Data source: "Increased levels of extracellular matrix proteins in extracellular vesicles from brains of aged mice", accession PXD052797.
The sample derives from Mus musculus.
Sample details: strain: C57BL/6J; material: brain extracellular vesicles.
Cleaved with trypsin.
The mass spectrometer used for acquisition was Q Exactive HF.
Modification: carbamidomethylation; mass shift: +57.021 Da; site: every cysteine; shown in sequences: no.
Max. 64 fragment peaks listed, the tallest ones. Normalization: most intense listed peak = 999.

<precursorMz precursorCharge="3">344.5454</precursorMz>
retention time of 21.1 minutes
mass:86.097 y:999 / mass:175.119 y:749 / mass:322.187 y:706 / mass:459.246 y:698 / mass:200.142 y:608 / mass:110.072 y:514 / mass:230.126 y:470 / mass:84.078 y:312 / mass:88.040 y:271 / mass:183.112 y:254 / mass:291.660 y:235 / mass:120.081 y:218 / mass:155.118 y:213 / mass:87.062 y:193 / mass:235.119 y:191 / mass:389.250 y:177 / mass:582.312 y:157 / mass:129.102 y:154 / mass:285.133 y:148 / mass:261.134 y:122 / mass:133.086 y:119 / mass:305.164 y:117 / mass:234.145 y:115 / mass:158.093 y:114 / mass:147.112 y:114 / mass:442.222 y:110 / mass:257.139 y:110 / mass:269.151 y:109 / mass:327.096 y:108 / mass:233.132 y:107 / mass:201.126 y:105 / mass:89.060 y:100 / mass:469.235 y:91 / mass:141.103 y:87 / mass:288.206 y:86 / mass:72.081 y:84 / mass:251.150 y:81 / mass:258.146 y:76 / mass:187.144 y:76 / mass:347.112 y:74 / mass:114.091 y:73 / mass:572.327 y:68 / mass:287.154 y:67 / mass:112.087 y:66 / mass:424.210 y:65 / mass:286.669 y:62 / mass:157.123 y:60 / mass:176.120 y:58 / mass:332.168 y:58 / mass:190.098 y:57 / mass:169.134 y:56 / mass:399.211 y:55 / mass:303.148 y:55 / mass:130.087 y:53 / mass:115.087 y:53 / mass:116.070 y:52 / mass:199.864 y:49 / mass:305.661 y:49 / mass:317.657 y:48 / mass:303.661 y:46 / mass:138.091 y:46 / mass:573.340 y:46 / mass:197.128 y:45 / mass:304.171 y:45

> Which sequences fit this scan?
KKSDALTLR, 95%

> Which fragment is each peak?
{"86.097": "Imm-L/I", "88.040": "Imm-D", "112.087": "Imm-R-NH3", "129.102": "b2++", "158.093": "y1-NH3+", "175.119": "y1+", "176.120": "y1+ iso1", "257.139": "b5-NH3++", "288.206": "y2+", "389.250": "y3+"}

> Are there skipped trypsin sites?
Count: 2. Location: after K1 and K2.

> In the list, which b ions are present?
b2.